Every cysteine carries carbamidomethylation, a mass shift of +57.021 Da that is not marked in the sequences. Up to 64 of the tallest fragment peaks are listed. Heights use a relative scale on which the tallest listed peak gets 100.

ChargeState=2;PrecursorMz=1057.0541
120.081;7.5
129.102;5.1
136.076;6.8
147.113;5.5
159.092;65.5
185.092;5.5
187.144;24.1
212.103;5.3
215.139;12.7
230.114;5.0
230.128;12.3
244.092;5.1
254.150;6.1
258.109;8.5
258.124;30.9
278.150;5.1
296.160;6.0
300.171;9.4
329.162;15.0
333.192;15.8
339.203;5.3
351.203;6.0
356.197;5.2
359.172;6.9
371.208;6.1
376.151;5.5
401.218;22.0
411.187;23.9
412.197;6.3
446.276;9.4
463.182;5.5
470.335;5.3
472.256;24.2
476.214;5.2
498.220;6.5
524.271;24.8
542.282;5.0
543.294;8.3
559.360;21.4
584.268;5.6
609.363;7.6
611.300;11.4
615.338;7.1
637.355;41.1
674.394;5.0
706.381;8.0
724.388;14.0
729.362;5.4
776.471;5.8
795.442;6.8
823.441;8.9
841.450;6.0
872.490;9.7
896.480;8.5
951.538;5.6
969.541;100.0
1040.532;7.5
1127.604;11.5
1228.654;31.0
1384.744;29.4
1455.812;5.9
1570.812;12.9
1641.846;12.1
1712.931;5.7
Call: TIWAAN(+0.98)AGVTASPPTDLIWK
ID confidence: 0.99
Mods: deamidation on N6
Elemental formula: C98H149N23O29
Calculated monoisotopic mass: 2112.0892 Da
Backbone bonds with an ion: 14 of 19
Neutral mass: 2112.094 Da
Residues the ladder does not order: T1-I2, N6-A7, G8-V9, A11-S12, P14-T15
Assignments:
- 969.541: y8
- 159.092: imm. W
- 637.355: internal PPTDLI
- 1228.654: y11
- 258.124: internal WA
- 1384.744: y13
- 524.271: internal PPTDL
- 472.256: b4
- 187.144: a2
- 411.187: internal PPTD
- 401.218: b3
- 559.360: y4
- 333.192: y2
- 329.162: internal WAA
- 1570.812: y15
- 215.139: b2
- 230.128: internal WA-CO
- 1641.846: y16
- 1127.604: y10
- 872.490: y7
- 300.171: internal IW
- 446.276: y3
- 258.109: internal AAN(+0.98)
- 543.294: b5
- 371.208: internal IWA
- 296.160: internal PPT
- 951.538: y8-H2O
- 147.113: y1
- 185.092: internal SP
- 729.362: b7
- 129.102: y1-H2O
- 244.092: internal N(+0.98)AG
- 278.150: internal PPT-H2O
- 674.394: y5

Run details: The sample originates from Homo sapiens. Recorded for this sample: clinical group: histologically normal; time: adult; material: monocytes; extract: basic reversed-phase peptide fractionation; method: basic reversed-phase fractionation, LTQ Orbitrap Elite; fraction: 16. Fragmentation used: HCD.